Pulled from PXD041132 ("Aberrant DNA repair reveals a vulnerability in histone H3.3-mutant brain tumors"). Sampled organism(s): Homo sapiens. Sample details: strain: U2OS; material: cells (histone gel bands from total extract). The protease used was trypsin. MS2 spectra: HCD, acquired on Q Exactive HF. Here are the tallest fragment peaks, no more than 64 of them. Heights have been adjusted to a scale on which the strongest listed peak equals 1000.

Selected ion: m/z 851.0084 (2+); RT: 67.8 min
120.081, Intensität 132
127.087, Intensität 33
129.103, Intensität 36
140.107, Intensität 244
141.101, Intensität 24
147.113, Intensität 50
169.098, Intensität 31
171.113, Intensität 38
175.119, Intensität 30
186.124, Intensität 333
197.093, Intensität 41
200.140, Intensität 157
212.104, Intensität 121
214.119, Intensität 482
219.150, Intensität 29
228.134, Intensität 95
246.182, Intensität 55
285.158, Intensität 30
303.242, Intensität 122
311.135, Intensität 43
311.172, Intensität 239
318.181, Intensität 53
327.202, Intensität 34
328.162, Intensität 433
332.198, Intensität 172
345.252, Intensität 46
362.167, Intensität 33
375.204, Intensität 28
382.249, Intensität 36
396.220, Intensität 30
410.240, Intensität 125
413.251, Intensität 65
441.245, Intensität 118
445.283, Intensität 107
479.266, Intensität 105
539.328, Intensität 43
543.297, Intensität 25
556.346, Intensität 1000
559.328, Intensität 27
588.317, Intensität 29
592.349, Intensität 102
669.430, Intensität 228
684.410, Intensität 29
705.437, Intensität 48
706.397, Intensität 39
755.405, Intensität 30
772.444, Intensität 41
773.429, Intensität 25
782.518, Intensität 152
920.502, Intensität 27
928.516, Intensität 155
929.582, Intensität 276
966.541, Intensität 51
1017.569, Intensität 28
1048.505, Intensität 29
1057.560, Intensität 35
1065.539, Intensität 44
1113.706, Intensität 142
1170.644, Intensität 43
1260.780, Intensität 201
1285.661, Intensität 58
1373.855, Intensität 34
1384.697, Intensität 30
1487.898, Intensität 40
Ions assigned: {"y1 +K": 147.113, "y2 +V": 246.182, "y3 +V": 345.252, "y5 +PN": 556.346, "y6 +I": 669.430, "y7 +I": 782.518, "y8 +F": 929.582, "y9 +K(prop)": 1113.706, "y10 +F": 1260.780, "y11 +I": 1373.855, "y12 +N": 1487.898, "b2 +NV": 214.119, "b3 +N": 328.162, "b4 +I": 441.245, "b5 +F": 588.317, "b6 +K(prop)": 772.444, "y1-H2O": 129.103, "b2-NH3": 197.093, "b3-NH3": 311.135, "b6-NH3": 755.405, "a2": 186.124, "a4": 413.251, "int. NI-CO": 200.140, "int. PN": 212.104, "int. NI": 228.134, "int. PNV": 311.172, "int. VNI": 327.202, "int. FK(prop)": 332.198, "int. NIF": 375.204, "int. PNVV": 410.240, "int. IFK(prop)": 445.283, "int. FK(prop)F": 479.266, "int. NIFK(prop)": 559.328, "int. IFK(prop)F": 592.349, "immonium F": 120.081}
Top candidate: NVNIFK(prop)FIIPNVVK
Posterior probability: 0.90
Elemental formula: C83H133N19O19; Theoretical neutral mass: 1700.0025 Da; Error: -0.2 ppm; Matched intensity: 79%; Bonds covered: 11 of 13; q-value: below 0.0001; Protein's organism: Homo sapiens